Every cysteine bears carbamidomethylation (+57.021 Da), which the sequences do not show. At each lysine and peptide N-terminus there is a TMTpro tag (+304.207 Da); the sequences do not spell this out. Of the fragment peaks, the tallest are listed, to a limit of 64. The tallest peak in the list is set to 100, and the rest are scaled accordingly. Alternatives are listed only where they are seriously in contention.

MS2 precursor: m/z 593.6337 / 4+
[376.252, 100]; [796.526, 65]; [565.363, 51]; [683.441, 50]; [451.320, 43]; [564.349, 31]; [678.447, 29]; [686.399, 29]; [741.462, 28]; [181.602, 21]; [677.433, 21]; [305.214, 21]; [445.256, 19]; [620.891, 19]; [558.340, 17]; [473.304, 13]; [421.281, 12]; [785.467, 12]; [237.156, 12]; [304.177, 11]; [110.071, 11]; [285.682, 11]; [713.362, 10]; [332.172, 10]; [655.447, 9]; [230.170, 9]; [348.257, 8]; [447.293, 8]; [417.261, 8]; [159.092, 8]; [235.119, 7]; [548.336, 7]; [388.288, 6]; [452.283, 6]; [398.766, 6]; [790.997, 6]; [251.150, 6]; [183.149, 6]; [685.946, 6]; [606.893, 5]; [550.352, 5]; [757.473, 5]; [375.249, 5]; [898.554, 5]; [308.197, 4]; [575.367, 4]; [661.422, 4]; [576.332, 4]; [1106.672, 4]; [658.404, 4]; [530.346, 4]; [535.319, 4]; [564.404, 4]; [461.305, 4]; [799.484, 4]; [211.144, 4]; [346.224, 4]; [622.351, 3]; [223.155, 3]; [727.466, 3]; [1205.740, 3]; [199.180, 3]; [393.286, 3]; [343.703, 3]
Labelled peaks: y1+ at 451.320, y2+ at 565.363, y3+ at 678.447, b1+ at 376.252, b2+ at 473.304, b4+ at 683.441, b5+ at 796.526, b8++ at 564.349, b9++ at 620.891, b10++ at 677.433, b11++ at 741.462, b12++ at 790.997, y2-NH3+ at 548.336, y3-NH3+ at 661.422, a1+ at 348.257, a4+ at 655.447, PI-CO internal at 183.149, PI internal at 211.144, HL-CO internal at 223.155, PH internal at 235.119, HL internal at 251.150, PPI internal at 308.197, PPH internal at 332.172, PPIL internal at 421.281, LPPH internal at 445.256, PPHLL internal at 558.340, PPHLLQ internal at 686.399, immonium H at 110.071, tag ion at 305.214
Top candidate: APPILPPHLLQVILNK [very strong, 99%]
Modifications: only the fixed ones; Chemical formula: C101[13C]14H193N23[15N]4O25; Calculated mass: 2370.5012 Da; Mass error: +1.9 ppm; Share of listed intensity explained: 74%; Bonds covered: 12 of 15; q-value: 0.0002; From protein: 5'-AMP-activated protein kinase subunit beta-1 (Prkab1, Q9R078); Position in protein: 202-217

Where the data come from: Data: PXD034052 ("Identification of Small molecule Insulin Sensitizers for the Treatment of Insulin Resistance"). Organism of origin: Mus musculus. The protease used was trypsin. Spectra from Orbitrap Eclipse, fragmentation method HCD.